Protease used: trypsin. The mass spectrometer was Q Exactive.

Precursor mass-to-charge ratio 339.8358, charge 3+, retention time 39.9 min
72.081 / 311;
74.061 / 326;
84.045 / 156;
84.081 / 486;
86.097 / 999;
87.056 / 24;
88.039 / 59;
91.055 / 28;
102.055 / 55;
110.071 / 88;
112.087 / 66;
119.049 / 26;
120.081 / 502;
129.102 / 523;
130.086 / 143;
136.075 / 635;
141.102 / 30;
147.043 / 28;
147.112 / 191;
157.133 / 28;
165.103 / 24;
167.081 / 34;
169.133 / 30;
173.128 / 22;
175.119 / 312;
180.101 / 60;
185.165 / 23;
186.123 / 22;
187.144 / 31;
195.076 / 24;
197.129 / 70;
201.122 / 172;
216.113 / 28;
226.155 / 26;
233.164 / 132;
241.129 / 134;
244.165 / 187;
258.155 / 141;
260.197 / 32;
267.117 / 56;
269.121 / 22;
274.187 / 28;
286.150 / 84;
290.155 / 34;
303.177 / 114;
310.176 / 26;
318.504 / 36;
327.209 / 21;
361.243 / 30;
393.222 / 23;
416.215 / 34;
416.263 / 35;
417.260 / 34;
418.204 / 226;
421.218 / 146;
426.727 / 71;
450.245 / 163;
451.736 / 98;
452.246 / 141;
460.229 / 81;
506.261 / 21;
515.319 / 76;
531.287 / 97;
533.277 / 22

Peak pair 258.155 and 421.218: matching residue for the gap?
The residue mass of tyrosine (Y) is 163.063, which matches the gap of 163.063.

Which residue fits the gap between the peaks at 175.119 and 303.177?
Observed difference: 128.058. Matching residue: glutamine (Q). Residue mass: 128.059.

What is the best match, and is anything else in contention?
  TRYM[Oxidation]FQR (98%)

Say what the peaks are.
74.061 [a1]; 84.045 [immonium Q-NH3]; 112.087 [immonium R-NH3]; 120.081 [immonium F]; 136.075 [immonium Y]; 175.119 [y1]; 241.129 [b2-NH3]; 258.155 [b2]; 286.150 [y2-NH3]; 303.177 [y2]; 318.504 [p-CH4SO 3+]; 393.222 [a3]; 421.218 [b3]; 450.245 [y3]

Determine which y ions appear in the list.
y1, y2 and y3.

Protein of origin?
Large ribosomal subunit protein eL21A (RPL21A, Q02753), residues 11 to 17 (shared; other genes: 1).

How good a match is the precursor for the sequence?
Taking 339.8360 as the calculated m/z, the error equals -0.6 ppm.

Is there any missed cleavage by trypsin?
The enzyme failed to cut after R2, giving a count of 1.